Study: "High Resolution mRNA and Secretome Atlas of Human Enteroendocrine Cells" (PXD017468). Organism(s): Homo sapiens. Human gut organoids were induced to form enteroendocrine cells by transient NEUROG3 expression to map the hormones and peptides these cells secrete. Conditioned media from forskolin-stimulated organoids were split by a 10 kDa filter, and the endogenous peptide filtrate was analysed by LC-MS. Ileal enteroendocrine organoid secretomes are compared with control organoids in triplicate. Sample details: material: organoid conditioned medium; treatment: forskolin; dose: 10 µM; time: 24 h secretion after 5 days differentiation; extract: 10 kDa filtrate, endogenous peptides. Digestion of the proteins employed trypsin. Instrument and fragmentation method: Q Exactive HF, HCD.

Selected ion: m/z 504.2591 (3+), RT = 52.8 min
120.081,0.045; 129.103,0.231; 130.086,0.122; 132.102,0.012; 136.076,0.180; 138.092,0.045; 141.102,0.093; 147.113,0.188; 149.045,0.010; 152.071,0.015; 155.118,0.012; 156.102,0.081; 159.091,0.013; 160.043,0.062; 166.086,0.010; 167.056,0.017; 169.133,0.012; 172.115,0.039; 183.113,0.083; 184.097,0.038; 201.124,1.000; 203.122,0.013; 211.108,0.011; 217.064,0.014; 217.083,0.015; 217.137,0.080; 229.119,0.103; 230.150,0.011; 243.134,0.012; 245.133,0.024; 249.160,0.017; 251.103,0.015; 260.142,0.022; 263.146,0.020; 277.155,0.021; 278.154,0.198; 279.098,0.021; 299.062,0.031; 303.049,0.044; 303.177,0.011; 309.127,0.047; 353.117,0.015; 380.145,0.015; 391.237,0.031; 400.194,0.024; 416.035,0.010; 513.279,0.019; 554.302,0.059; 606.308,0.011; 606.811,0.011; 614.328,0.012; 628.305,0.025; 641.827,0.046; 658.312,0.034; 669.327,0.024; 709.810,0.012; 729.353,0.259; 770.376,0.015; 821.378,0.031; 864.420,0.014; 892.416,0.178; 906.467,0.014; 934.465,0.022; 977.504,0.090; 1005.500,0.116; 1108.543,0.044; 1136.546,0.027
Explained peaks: 147.113 -> y1 +K; 278.154 -> y2 +M; 391.237 -> y3 +L; 554.302 -> y4 +Y; 669.327 -> y5 +D; 770.376 -> y6 +T; 606.308 -> y10++; 641.827 -> y11++ +A; 229.119 -> b2 +DL; 513.279 -> b5 +AGR; 628.305 -> b6 +D; 129.103 -> y1-H2O; 130.086 -> y1-NH3; 260.142 -> y2-H2O; 211.108 -> b2-H2O; 201.124 -> a2; 217.083 -> int. TD; 217.137 -> int. LM-CO; 245.133 -> int. LM; 249.160 -> int. YL-CO; 251.103 -> int. DY-CO; 277.155 -> int. YL; 279.098 -> int. DY; 380.145 -> int. TDY; 400.194 -> int. AGRD; 136.076 -> immonium Y; 606.811 -> y10++ 13C
Putative IDs:
  DLAGRDLTDYLMK (confidence 99%)
Mods: none
Elemental formula: C65H107N17O22S
Bonds covered: 10 of 12
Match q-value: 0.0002
Cleavage: one end was not made by the enzyme
Order taken from the database: D1-L2, G4-R5